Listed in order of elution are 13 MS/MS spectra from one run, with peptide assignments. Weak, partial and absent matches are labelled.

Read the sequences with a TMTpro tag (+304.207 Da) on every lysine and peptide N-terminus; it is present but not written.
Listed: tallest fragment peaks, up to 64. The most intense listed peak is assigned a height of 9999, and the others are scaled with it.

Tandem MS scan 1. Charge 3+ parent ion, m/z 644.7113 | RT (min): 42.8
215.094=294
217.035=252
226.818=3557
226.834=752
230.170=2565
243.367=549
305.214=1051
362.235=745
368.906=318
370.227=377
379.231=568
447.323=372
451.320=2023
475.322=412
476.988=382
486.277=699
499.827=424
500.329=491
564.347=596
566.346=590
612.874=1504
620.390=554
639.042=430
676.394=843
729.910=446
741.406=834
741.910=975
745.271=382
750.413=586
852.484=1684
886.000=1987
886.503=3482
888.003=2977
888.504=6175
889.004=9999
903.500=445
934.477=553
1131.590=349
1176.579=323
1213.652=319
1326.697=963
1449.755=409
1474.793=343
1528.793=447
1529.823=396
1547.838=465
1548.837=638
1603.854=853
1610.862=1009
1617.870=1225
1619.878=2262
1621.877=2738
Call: GLSNEEKDK (confidence 0.90)
Modifications: only the fixed ones
Explained intensity: 16%
Residues the ladder does not order: S3-N4
Peak assignments: 305.214 is tag ion | 362.235 is b1 | 447.323 is a2 | 451.320 is y1 | 475.322 is b2 | 499.827 is y3(2+) | 500.329 is y3(2+) iso1 | 564.347 is y4(2+) | 566.346 is y2 | 639.042 is p-NH3(3+) | 676.394 is b4 | 741.406 is b8(2+) | 741.910 is b8(2+) iso1 | 934.477 is b6

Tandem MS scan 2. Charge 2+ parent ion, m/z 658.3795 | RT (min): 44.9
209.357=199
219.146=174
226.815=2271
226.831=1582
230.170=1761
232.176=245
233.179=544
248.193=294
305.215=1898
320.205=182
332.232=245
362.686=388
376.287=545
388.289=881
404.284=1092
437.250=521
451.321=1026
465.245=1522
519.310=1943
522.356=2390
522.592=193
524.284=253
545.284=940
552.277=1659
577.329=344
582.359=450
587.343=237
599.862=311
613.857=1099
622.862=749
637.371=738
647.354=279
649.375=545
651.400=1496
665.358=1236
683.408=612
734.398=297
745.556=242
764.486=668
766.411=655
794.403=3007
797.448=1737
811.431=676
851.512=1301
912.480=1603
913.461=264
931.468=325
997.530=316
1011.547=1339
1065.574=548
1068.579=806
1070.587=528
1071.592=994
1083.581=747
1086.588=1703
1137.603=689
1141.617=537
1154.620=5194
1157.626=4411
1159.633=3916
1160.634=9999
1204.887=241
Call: VDGGMTK (confidence 0.80) or VDGGTMK (confidence 0.05)
These differ by one swap of neighbours.
Peak assignments, assuming the first: 305.215 is tag ion | 376.287 is a1 | 404.284 is b1 | 451.321 is y1 | 519.310 is b2 | 649.375 is p-H2O(2+) | 683.408 is y3 | 797.448 is y5 | 912.480 is y6

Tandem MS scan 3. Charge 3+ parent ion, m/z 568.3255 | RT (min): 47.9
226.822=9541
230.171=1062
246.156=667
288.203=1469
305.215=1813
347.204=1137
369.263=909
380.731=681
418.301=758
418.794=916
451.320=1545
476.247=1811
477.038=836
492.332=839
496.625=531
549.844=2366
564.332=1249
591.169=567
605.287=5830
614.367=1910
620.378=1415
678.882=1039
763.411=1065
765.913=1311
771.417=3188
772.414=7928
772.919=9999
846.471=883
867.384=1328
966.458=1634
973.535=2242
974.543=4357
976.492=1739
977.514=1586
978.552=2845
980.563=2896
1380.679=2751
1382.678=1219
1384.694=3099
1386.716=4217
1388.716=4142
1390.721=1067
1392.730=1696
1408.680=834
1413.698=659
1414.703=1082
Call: KVFDEETAR (confidence 0.99)
Modifications: only the fixed ones
Explained intensity: 22%
Residues the ladder does not order: A8-R9
Peak assignments: 246.156 is y2 | 305.215 is tag ion | 347.204 is y3 | 369.263 is b1(2+) | 418.794 is b2(2+) | 476.247 is y4 | 492.332 is b3(2+) | 549.844 is b4(2+) | 605.287 is y5 | 614.367 is b5(2+) | 678.882 is b6(2+) | 867.384 is y7 | 966.458 is y8

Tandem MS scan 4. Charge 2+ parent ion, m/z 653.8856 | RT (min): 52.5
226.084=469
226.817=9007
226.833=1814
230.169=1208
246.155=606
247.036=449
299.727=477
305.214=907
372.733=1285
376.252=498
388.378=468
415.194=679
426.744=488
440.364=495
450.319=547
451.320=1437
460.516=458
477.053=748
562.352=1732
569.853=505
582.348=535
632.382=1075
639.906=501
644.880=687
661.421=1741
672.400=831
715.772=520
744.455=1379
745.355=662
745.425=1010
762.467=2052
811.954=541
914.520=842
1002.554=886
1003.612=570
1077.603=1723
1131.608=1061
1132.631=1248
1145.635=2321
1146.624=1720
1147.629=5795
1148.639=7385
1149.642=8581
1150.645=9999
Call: GSLVTIQER (confidence 0.90)
Modifications: only the fixed ones
Explained intensity: 14%
Residues the ladder does not order: G1-L3, I6-Q7, E8-R9
Peak assignments: 305.214 is tag ion | 415.194 is y3-NH3 | 562.352 is b3 | 644.880 is p-H2O(2+) | 661.421 is b4 | 744.455 is b5-H2O | 745.425 is y6 | 762.467 is b5 | 1003.612 is b7

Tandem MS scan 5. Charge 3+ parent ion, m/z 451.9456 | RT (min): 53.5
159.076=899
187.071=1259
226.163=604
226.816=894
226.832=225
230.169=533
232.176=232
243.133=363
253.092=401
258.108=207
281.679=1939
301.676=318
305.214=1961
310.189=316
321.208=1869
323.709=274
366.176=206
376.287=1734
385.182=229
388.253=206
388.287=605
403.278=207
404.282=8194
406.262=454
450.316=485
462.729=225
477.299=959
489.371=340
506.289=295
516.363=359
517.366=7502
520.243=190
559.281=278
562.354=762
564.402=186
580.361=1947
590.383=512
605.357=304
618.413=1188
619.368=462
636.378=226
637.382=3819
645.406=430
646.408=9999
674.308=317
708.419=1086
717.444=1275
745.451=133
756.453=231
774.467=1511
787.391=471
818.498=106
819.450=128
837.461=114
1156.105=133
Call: VLEAGEK (confidence 0.99)
Modifications: only the fixed ones
Explained intensity: 80%
Residues the ladder does not order: none
Peak assignments: 159.076 is internal GE-CO | 187.071 is internal GE | 226.163 is y1(2+) | 243.133 is internal LE | 258.108 is internal EAG | 281.679 is y2-H2O(2+) | 305.214 is tag ion | 310.189 is y3-H2O(2+) | 376.287 is a1 | 404.282 is b1 | 489.371 is a2 | 517.366 is b2 | 562.354 is y2-H2O | 580.361 is y2 | 618.413 is a3 | 619.368 is y3-H2O | 637.382 is y3 | 646.408 is b3 | 708.419 is y4 | 717.444 is b4 | 756.453 is b5-H2O | 774.467 is b5 | 819.450 is y5-H2O | 837.461 is y5

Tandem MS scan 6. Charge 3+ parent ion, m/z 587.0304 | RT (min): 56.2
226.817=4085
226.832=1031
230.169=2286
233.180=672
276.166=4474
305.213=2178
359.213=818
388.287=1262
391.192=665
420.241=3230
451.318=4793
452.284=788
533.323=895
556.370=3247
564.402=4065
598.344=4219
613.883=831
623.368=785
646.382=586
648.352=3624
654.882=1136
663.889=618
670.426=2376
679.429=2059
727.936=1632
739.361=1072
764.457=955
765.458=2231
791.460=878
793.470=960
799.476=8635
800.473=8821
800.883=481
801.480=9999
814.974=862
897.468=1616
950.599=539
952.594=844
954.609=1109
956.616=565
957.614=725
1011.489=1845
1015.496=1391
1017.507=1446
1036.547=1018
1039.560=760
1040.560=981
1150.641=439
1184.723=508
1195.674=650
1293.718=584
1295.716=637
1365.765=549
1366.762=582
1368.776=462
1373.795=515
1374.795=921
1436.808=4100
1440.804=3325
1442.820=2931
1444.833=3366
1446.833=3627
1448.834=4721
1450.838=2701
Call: DLDKDLK (confidence 0.99)
Modifications: only the fixed ones
Explained intensity: 25%
Residues the ladder does not order: none
Peak assignments: 305.213 is tag ion | 420.241 is b1 | 451.318 is y1 | 533.323 is b2 | 556.370 is y4(2+) | 564.402 is y2 | 598.344 is b5(2+) | 613.883 is y5(2+) | 648.352 is b3 | 654.882 is b6(2+) | 670.426 is y6(2+) | 679.429 is y3 | 1195.674 is b5

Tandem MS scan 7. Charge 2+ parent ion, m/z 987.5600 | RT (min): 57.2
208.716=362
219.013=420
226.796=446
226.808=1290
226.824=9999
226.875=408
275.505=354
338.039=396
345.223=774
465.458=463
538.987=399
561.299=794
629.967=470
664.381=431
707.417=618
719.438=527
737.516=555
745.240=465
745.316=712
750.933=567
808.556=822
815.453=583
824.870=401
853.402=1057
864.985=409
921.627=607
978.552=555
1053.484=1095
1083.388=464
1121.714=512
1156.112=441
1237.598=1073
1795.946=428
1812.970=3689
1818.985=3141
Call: KAIAEYESEVAR (confidence 0.99)
Modifications: only the fixed ones
Explained intensity: 28%
Residues the ladder does not order: A4-E5, Y6-E7, A11-R12
Peak assignments: 345.223 is y3 | 561.299 is y5 | 707.417 is b7(2+) | 737.516 is b1 | 750.933 is b8(2+) | 808.556 is b2 | 815.453 is b9(2+) | 853.402 is y7 | 864.985 is b10(2+) | 921.627 is b3 | 978.552 is p-H2O(2+) | 1053.484 is y9 | 1121.714 is b5 | 1237.598 is y11

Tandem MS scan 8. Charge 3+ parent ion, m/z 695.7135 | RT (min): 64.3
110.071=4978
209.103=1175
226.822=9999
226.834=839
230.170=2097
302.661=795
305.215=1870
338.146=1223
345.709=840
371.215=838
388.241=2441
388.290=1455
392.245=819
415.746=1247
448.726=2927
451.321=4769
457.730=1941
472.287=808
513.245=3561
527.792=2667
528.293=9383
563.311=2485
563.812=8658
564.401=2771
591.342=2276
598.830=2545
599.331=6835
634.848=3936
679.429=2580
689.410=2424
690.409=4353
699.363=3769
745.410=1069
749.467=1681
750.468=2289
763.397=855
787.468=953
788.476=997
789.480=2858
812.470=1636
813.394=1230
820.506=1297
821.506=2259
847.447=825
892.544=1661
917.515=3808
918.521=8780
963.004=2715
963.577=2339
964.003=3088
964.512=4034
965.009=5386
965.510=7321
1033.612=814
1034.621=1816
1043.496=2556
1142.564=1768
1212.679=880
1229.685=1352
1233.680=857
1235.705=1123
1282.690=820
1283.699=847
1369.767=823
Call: SSGYNTEVILLTDGRR (confidence 0.90)
Modifications: only the fixed ones
Explained intensity: 11%
Residues the ladder does not order: S2-Y4, N5-E7, T12-D13, G14-R16
Peak assignments: 302.661 is y5(2+) | 305.215 is tag ion | 371.215 is y3-NH3 | 388.241 is y3 | 392.245 is b1 | 415.746 is y7(2+) | 472.287 is y8(2+) | 699.363 is b4 | 812.470 is y7-H2O | 847.447 is y15(2+) | 1043.496 is b7 | 1142.564 is b8

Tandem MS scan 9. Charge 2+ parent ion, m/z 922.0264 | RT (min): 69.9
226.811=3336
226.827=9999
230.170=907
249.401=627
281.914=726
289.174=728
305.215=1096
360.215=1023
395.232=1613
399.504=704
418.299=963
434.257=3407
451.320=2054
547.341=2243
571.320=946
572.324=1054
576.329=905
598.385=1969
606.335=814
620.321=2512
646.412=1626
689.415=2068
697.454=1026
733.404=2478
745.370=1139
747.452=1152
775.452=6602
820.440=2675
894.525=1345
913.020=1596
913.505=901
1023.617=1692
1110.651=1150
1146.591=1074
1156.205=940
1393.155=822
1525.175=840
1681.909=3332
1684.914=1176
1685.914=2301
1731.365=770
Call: EGEISPASAVFK (confidence 0.99)
Modifications: only the fixed ones
Explained intensity: 32%
Residues the ladder does not order: G2-E3, P6-A9
Peak assignments: 305.215 is tag ion | 434.257 is b1 | 451.320 is y1 | 598.385 is y2 | 620.321 is b3 | 697.454 is y3 | 733.404 is b4 | 820.440 is b5 | 913.020 is p-H2O(2+) | 913.505 is p-NH3(2+) | 1023.617 is y7 | 1110.651 is y8 | 1146.591 is b9

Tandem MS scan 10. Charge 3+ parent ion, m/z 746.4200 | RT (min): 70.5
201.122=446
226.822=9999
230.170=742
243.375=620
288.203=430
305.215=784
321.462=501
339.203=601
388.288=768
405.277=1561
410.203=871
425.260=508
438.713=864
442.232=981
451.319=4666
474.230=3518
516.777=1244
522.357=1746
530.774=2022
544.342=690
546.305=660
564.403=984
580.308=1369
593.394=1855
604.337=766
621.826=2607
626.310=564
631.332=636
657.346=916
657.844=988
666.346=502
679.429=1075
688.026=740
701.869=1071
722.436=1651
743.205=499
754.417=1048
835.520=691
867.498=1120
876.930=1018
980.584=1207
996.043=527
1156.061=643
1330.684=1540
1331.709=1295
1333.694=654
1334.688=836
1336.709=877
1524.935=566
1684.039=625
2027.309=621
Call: TM[Oxidation]HEGALVTAAIEAAK (confidence 0.99)
Modifications: oxidation on M2
Explained intensity: 42%
Residues the ladder does not order: T1-E4, T9-A10
Peak assignments: 201.122 is internal VT | 305.215 is tag ion | 410.203 is b4(2+) | 438.713 is b5(2+) | 451.319 is y1 | 474.230 is b6(2+) | 522.357 is y2 | 530.774 is b7(2+) | 580.308 is b8(2+) | 593.394 is y3 | 621.826 is b9-H2O(2+) | 657.346 is b10-H2O(2+) | 657.844 is b10-H2O(2+) iso1 | 666.346 is b10(2+) | 701.869 is b11(2+) | 722.436 is y4 | 835.520 is y5

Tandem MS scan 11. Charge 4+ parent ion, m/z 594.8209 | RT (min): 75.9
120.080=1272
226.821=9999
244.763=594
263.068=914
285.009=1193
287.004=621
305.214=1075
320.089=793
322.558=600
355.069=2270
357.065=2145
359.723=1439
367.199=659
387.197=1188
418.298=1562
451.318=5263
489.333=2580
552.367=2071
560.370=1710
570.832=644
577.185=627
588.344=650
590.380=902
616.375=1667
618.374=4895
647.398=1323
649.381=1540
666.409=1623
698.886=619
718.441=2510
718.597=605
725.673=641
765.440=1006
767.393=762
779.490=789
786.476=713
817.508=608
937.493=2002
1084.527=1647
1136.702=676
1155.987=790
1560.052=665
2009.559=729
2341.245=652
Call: LAEFGDM[Oxidation]PSSLEINTK (confidence 0.99)
Modifications: oxidation on M7
Explained intensity: 45%
Residues the ladder does not order: G5-D6, P8-E12
Peak assignments: 120.080 is imm(F) | 263.068 is internal DM[Oxidation] | 305.214 is tag ion | 320.089 is internal GDM[Oxidation] | 418.298 is b1 | 451.318 is y1 | 489.333 is b2 | 552.367 is y2 | 590.380 is a3 | 618.374 is b3 | 649.381 is y3-NH3 | 666.409 is y3 | 765.440 is b4 | 779.490 is y4 | 937.493 is b6 | 1084.527 is b7

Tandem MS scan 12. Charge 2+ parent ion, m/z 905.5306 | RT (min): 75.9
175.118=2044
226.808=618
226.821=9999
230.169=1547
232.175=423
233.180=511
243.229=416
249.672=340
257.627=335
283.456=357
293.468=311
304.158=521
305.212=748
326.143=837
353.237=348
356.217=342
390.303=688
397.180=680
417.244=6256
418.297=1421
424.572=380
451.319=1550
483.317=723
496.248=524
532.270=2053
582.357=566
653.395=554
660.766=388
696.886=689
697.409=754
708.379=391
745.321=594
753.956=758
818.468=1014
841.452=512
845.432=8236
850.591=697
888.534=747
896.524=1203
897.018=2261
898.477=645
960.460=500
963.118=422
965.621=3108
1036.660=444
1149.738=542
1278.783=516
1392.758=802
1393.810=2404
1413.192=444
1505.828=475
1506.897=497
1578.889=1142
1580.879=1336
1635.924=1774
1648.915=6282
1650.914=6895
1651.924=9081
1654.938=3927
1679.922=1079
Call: LKDALEDLER (confidence 0.99)
Modifications: only the fixed ones
Explained intensity: 42%
Residues the ladder does not order: none
Peak assignments: 175.118 is y1 | 304.158 is y2 | 305.212 is tag ion | 390.303 is a1 | 417.244 is y3 | 418.297 is b1 | 532.270 is y4 | 696.886 is y9(2+) | 697.409 is b7(2+) | 753.956 is b8(2+) | 818.468 is b9(2+) | 845.432 is y7 | 850.591 is b2 | 896.524 is p-H2O(2+) | 897.018 is p-NH3(2+) | 960.460 is y8 | 965.621 is b3 | 1036.660 is b4 | 1149.738 is b5 | 1278.783 is b6 | 1392.758 is y9 | 1393.810 is b7 | 1506.897 is b8 | 1635.924 is b9

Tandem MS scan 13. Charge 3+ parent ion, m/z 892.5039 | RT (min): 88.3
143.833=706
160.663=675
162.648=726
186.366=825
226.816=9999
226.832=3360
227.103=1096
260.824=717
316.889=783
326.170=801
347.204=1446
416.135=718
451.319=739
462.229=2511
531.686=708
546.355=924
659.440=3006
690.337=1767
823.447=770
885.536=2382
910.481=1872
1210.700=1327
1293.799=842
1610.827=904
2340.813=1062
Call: LQLPEPEVIEVTLSDEQK (confidence 0.90)
Modifications: only the fixed ones
Explained intensity: 29%
Residues the ladder does not order: L1-Q2, P4-E5, P6-V8, I9-L13, D15-Q17
Peak assignments: 326.170 is internal PEV | 451.319 is y1 | 546.355 is b2 | 659.440 is b3 | 823.447 is y4 | 885.536 is b5 | 910.481 is y5 | 1210.700 is b8

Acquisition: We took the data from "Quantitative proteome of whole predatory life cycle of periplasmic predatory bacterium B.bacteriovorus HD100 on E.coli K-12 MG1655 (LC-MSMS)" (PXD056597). Species: Bdellovibrio bacteriovorus HD100. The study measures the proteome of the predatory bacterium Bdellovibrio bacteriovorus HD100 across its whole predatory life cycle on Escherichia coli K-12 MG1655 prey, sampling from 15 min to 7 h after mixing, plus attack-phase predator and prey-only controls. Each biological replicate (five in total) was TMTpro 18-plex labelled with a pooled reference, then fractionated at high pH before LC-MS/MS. Sample conditions: strain: HD100 and K-12 MG1655; material: cell pellet; genotype: wild type; medium: Ca/HEPES buffer. Enzyme used for proteolysis: trypsin. Note that the instrument was Orbitrap Fusion Lumos.